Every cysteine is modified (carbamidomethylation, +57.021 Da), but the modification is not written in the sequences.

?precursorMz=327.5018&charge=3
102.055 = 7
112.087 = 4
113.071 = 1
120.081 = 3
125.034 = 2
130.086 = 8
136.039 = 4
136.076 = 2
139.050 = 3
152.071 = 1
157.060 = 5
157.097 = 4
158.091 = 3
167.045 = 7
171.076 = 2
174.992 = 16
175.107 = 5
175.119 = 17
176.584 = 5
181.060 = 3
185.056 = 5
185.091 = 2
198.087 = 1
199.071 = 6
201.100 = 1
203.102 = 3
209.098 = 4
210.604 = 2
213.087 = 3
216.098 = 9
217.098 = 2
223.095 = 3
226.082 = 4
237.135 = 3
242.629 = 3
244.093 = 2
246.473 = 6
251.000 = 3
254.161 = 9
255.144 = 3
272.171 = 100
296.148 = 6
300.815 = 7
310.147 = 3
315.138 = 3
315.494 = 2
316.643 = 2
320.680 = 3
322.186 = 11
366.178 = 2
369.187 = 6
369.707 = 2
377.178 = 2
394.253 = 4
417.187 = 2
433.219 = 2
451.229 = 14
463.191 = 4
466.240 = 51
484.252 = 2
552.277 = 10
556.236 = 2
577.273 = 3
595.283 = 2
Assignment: NEPRPDPR [near certain]
PTMs: none | Molecular formula: C40H65N15O14 | Theoretical neutral mass: 979.4835 Da | Mass error: +0.0 ppm | Intensity explained: 57% | Residues the ladder does not order: N1-E2, P5-D6
Explained peaks:
* 272.171 = y2
* 466.240 = y4-18
* 175.119 = y1
* 216.098 = a2
* 254.161 = y2-18
* 102.055 = immonium E
* 369.187 = y3-18
* 246.473 = y6^3
* 112.087 = immonium R-17
* 226.082 = b2-18
* 242.629 = y4^2
* 577.273 = b5-17
* 255.144 = y2-17
* 158.091 = y1-17
* 213.087 = int PD
* 320.680 = y5^2
* 244.093 = b2
* 484.252 = y4
* 185.091 = int PD-28

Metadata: The sample material stems from Marchantia polymorpha. The sample: run type: fraction series; material: thallus with rhizoids; pooled conditions: Tak-1, Tak-2, Mpfer-1, Mpmri-1; extract: strong cation exchange fractionation; fraction: SCX fraction 7. Protease used: trypsin. The mass spectrometer used was Q Exactive Plus, with HCD as the fragmentation method.